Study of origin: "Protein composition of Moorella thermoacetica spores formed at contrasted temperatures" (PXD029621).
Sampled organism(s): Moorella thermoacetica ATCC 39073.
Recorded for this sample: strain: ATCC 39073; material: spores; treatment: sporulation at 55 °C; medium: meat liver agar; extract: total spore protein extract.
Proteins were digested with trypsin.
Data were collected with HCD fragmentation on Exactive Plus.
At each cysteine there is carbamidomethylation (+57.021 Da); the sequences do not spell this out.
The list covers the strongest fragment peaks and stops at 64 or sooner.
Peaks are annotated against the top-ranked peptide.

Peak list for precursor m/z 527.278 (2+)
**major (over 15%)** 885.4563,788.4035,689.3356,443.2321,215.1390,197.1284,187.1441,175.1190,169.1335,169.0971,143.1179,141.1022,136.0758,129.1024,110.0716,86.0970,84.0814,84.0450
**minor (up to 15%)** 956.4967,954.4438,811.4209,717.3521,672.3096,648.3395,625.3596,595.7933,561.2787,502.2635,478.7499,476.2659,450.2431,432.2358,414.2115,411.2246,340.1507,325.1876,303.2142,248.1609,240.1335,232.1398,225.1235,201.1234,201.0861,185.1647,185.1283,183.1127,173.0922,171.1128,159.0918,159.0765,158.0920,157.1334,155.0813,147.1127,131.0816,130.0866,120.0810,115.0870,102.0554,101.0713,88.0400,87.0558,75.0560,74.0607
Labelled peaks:
- 147.1127: y1 +K
- 248.1609: y2 +T
- 411.2246: y3 +Y
- 625.3596: y5 +TI
- 811.4209: y7 +DA
- 129.1024: y1-H2O
- 130.0866: y1-NH3
- 225.1235: b2-H2O
- 340.1507: b3-H2O
- 102.0554: a1
- 215.1390: a2
- 74.0607: imm(T)
- 84.0450: imm(E-H2O)
- 84.0814: imm(K-NH3)
- 86.0970: imm(L/I)
- 88.0400: imm(D)
- 136.0758: imm(Y)
Candidates, best first:
* ELDATIYTK: confident, 99%
Mods: none | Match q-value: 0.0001 | Precursor neutral mass: 1052.541 Da | Stretches of unproven order: E1-L2, D3-A4, T5-I6